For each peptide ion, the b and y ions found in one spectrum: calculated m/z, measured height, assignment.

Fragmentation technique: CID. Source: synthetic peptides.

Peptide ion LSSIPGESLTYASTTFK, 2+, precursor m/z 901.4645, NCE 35
288.155 ... 1 <b3>,
395.229 ... 1 <y3>,
401.239 ... 4 <b4>,
496.277 ... 1 <y4>,
498.292 ... 1 <b5>,
516.274 ... 1 <y9^2+>,
559.790 ... 1 <y10^2+>,
583.309 ... 3 <y5>,
624.311 ... 1 <y11^2+>,
652.822 ... 1 <y12^2+>,
654.346 ... 3 <y6>,
684.356 ... 2 <b7>,
701.348 ... 59 <y13^2+>,
757.891 ... 5 <y14^2+>,
771.388 ... 2 <b8>,
801.406 ... 4 <y15^2+>,
817.409 ... 4 <y7>,
844.923 ... 3 <y16^2+>,
884.472 ... 5 <b9>,
918.457 ... 6 <y8>,
985.520 ... 2 <b10>,
1031.541 ... 4 <y9>,
1118.573 ... 10 <y10>,
1148.583 ... 1 <b11>,
1219.620 ... 1 <b12>,
1247.615 ... 2 <y11>,
1304.637 ... 4 <y12>,
1306.652 ... 1 <b13>,
1401.690 ... 100 <y13>,
1407.700 ... 1 <b14>,
1508.748 ... 1 <b15>,
1514.774 ... 1 <y14>,
1601.806 ... 1 <y15>,
1655.816 ... 1 <b16>,
1688.838 ... 1 <y16>

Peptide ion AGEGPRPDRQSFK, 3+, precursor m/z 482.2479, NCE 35
147.113 ... 3 <y1>,
191.110 ... 1 <y3^2+>,
255.140 ... 1 <y4^2+>,
258.108 ... 3 <b3>,
284.646 ... 1 <b6^2+>,
294.181 ... 1 <y2>,
315.130 ... 1 <b4>,
333.172 ... 29 <b7^2+>,
333.190 ... 29 <y5^2+>,
381.213 ... 2 <y3>,
390.685 ... 1 <b8^2+>,
390.704 ... 1 <y6^2+>,
439.230 ... 2 <y7^2+>,
468.736 ... 6 <b9^2+>,
509.272 ... 1 <y4>,
517.281 ... 1 <y8^2+>,
532.765 ... 3 <b10^2+>,
565.807 ... 12 <y9^2+>,
568.284 ... 2 <b6>,
576.281 ... 13 <b11^2+>,
594.318 ... 63 <y10^2+>,
649.815 ... 79 <b12^2+>,
658.839 ... 100 <y11^2+>,
665.337 ... 4 <b7>,
665.373 ... 4 <y5>,
687.350 ... 83 <y12^2+>,
780.363 ... 14 <b8>,
780.400 ... 14 <y6>,
877.453 ... 1 <y7>,
936.465 ... 1 <b9>,
1064.523 ... 1 <b10>

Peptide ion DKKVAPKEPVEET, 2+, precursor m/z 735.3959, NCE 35
244.129 ... 6 <b2>,
249.108 ... 1 <y2>,
320.195 ... 1 <b6^2+>,
372.224 ... 6 <b3>,
378.151 ... 2 <y3>,
384.242 ... 1 <b7^2+>,
448.764 ... 1 <b8^2+>,
464.735 ... 1 <y8^2+>,
471.293 ... 19 <b4>,
477.219 ... 1 <y4>,
497.290 ... 1 <b9^2+>,
542.330 ... 45 <b5>,
546.824 ... 4 <b10^2+>,
574.272 ... 29 <y5>,
611.346 ... 26 <b11^2+>,
613.835 ... 22 <y11^2+>,
639.382 ... 2 <b6>,
675.867 ... 100 <b12^2+>,
677.882 ... 62 <y12^2+>,
703.314 ... 13 <y6>,
767.477 ... 6 <b7>,
831.409 ... 5 <y7>,
896.520 ... 22 <b8>,
928.462 ... 81 <y8>,
993.573 ... 1 <b9>,
999.499 ... 58 <y9>,
1092.641 ... 16 <b10>,
1098.568 ... 39 <y10>,
1221.684 ... 11 <b11>,
1226.663 ... 15 <y11>,
1350.726 ... 1 <b12>

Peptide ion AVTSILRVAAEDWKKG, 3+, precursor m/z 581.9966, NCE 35
171.113 ... 2 <b2>,
204.134 ... 3 <y2>,
259.658 ... 1 <y4^2+>,
272.160 ... 2 <b3>,
317.171 ... 2 <y5^2+>,
332.229 ... 1 <y3>,
359.193 ... 1 <b4>,
371.235 ... 2 <b7^2+>,
381.693 ... 2 <y6^2+>,
417.211 ... 3 <y7^2+>,
420.769 ... 1 <b8^2+>,
452.730 ... 2 <y8^2+>,
456.287 ... 2 <b9^2+>,
472.277 ... 2 <b5>,
491.806 ... 3 <b10^2+>,
502.264 ... 2 <y9^2+>,
518.309 ... 7 <y4>,
556.327 ... 3 <b11^2+>,
580.315 ... 1 <y10^2+>,
633.336 ... 3 <y5>,
636.857 ... 16 <y11^2+>,
693.399 ... 8 <y12^2+>,
736.915 ... 21 <y13^2+>,
741.462 ... 2 <b7>,
762.378 ... 3 <y6>,
770.928 ... 1 <b14^2+>,
787.438 ... 100 <y14^2+>,
833.415 ... 6 <y7>,
840.530 ... 5 <b8>,
904.452 ... 1 <y8>,
911.567 ... 1 <b9>,
982.604 ... 1 <b10>,
1003.521 ... 1 <y9>,
1111.647 ... 1 <b11>,
1226.674 ... 1 <b12>,
1412.753 ... 1 <b13>

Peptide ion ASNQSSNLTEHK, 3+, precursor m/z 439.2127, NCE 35
142.589 ... 1 <y2^2+>,
147.113 ... 2 <y1>,
159.076 ... 27 <b2>,
207.111 ... 1 <y3^2+>,
257.635 ... 4 <y4^2+>,
273.119 ... 3 <b3>,
284.172 ... 6 <y2>,
314.177 ... 5 <y5^2+>,
371.198 ... 8 <y6^2+>,
401.178 ... 17 <b4>,
413.214 ... 37 <y3>,
414.714 ... 16 <y7^2+>,
458.230 ... 2 <y8^2+>,
488.210 ... 3 <b5>,
514.262 ... 50 <y4>,
522.259 ... 43 <y9^2+>,
579.281 ... 3 <y10^2+>,
585.263 ... 8 <b11^2+>,
622.797 ... 100 <y11^2+>,
689.285 ... 7 <b7>,
741.389 ... 5 <y6>,
802.369 ... 1 <b8>,
828.421 ... 3 <y7>,
903.417 ... 1 <b9>,
915.453 ... 8 <y8>,
1032.459 ... 1 <b10>,
1043.512 ... 1 <y9>

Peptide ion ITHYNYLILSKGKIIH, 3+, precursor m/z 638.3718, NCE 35
215.139 ... 1 <b2>,
258.134 ... 1 <b4^2+>,
269.161 ... 2 <y2>,
284.184 ... 1 <y5^2+>,
315.156 ... 1 <b5^2+>,
348.232 ... 1 <y6^2+>,
352.198 ... 2 <b3>,
382.245 ... 1 <y3>,
391.748 ... 2 <y7^2+>,
396.687 ... 1 <b6^2+>,
448.290 ... 3 <y8^2+>,
453.229 ... 1 <b7^2+>,
504.832 ... 2 <y9^2+>,
509.771 ... 1 <b8^2+>,
510.340 ... 1 <y4>,
515.261 ... 1 <b4>,
561.374 ... 7 <y10^2+>,
567.361 ... 100 <y5>,
629.304 ... 4 <b5>,
642.906 ... 1 <y11^2+>,
695.456 ... 4 <y6>,
699.927 ... 5 <y12^2+>,
702.388 ... 1 <b12^2+>,
766.435 ... 4 <b13^2+>,
781.459 ... 29 <y13^2+>,
782.488 ... 12 <y7>,
792.367 ... 2 <b6>,
822.977 ... 4 <b14^2+>,
849.988 ... 26 <y14^2+>,
879.519 ... 22 <b15^2+>,
895.572 ... 4 <y8>,
900.512 ... 5 <y15^2+>,
905.452 ... 5 <b7>,
1008.656 ... 1 <y9>,
1018.536 ... 6 <b8>,
1121.740 ... 1 <y10>,
1131.620 ... 2 <b9>,
1218.652 ... 1 <b10>,
1284.804 ... 1 <y11>,
1346.747 ... 1 <b11>,
1398.847 ... 1 <y12>,
1531.863 ... 1 <b13>,
1561.910 ... 1 <y13>

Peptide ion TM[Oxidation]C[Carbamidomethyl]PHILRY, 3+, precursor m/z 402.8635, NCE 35
182.081 ... 8 <y1>,
226.137 ... 1 <y3^2+>,
249.090 ... 11 <b2>,
282.679 ... 4 <y4^2+>,
322.120 ... 15 <b5^2+>,
338.182 ... 6 <y2>,
351.208 ... 80 <y5^2+>,
378.662 ... 6 <b6^2+>,
399.735 ... 1 <y6^2+>,
409.121 ... 1 <b3>,
435.204 ... 1 <b7^2+>,
451.266 ... 20 <y3>,
479.750 ... 100 <y7^2+>,
513.255 ... 7 <b8^2+>,
564.350 ... 23 <y4>,
643.233 ... 5 <b5>,
701.409 ... 6 <y5>,
756.317 ... 1 <b6>,
798.462 ... 3 <y6>,
869.401 ... 1 <b7>,
958.493 ... 1 <y7>